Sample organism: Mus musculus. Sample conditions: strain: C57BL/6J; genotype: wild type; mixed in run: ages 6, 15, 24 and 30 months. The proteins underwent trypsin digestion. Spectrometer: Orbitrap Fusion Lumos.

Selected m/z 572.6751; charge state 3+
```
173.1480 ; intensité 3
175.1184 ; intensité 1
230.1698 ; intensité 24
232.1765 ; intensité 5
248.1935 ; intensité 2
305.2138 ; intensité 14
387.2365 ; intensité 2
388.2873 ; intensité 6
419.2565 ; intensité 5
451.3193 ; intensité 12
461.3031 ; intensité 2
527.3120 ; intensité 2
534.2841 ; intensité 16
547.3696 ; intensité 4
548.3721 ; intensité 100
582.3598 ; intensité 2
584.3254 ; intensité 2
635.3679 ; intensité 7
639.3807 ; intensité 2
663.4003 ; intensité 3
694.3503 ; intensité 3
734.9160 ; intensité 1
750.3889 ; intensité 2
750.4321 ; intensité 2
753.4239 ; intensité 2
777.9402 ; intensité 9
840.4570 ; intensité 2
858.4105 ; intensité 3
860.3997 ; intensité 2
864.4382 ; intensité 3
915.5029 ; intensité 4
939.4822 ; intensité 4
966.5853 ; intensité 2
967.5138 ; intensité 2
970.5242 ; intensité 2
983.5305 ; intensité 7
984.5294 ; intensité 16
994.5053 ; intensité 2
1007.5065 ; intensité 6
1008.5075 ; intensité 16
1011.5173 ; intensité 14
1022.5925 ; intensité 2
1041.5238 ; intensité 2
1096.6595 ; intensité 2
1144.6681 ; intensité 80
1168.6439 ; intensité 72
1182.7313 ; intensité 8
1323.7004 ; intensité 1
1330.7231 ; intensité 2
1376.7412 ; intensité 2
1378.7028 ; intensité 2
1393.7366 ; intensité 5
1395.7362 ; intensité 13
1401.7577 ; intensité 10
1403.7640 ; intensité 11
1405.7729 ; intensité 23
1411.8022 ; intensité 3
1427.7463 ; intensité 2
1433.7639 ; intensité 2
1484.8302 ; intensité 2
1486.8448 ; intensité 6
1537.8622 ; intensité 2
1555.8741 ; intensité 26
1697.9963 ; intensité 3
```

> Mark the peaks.
305.2138 intact tag | 419.2565 b1 | 451.3193 y1 | 527.3120 b4++ | 534.2841 b2 | 548.3721 y2 | 635.3679 internal-DK[TMTpro]S | 663.4003 y3 | 750.3889 internal-DK[TMTpro]SD | 750.4321 y4 | 966.5853 b3 | 1168.6439 b5 | 1182.7313 y5

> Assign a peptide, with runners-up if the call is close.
{"[TMTpro]-NDK[TMTpro]SDPK[TMTpro]": "high"}